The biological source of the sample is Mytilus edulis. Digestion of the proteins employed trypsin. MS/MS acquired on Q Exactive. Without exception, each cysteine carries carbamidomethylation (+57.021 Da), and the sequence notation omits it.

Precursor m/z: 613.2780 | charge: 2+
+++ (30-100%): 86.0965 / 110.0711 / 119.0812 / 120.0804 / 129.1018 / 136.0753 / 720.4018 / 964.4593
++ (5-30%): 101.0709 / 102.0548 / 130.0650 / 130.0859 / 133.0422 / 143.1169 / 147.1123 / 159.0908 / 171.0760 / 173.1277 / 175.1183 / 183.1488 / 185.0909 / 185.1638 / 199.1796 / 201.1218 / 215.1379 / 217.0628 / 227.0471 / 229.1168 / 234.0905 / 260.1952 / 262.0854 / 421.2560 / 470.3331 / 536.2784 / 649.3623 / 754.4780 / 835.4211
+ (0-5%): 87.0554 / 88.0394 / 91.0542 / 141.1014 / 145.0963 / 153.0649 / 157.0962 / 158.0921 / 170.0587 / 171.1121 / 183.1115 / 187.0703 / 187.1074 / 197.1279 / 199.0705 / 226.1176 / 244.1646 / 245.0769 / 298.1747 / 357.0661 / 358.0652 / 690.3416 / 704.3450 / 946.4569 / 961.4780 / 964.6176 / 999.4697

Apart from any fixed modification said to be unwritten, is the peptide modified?
No, none.

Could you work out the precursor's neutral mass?
It comes to 1224.541 Da, via (m/z − 1.00728) × 2.

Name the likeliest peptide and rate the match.
TCEDALDFVR
Reliability: 0.99

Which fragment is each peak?
Imm-L/I = 86.0965 | Imm-D = 88.0394 | Imm-E = 102.0548 | Imm-F = 120.0804 | Imm-C(cam) = 133.0422 | y1-NH3 = 158.0921 | y1 = 175.1183 | int(DA) = 187.0703 | int(LD-CO) = 201.1218 | int(LD) = 229.1168 | a2 = 234.0905 | int(ED) = 245.0769 | b2 = 262.0854 | y3 = 421.2560 | y4 = 536.2784 | y5 = 649.3623 | y6 = 720.4018 | y7 = 835.4211 | y8-H2O = 946.4569 | y8 = 964.4593

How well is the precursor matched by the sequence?
m/z calculated: 613.2795. Resulting error: -2.5 ppm.

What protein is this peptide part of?
Uncharacterized protein (MEDL_69314, A0A8S3VJU2), residues 119 to 128.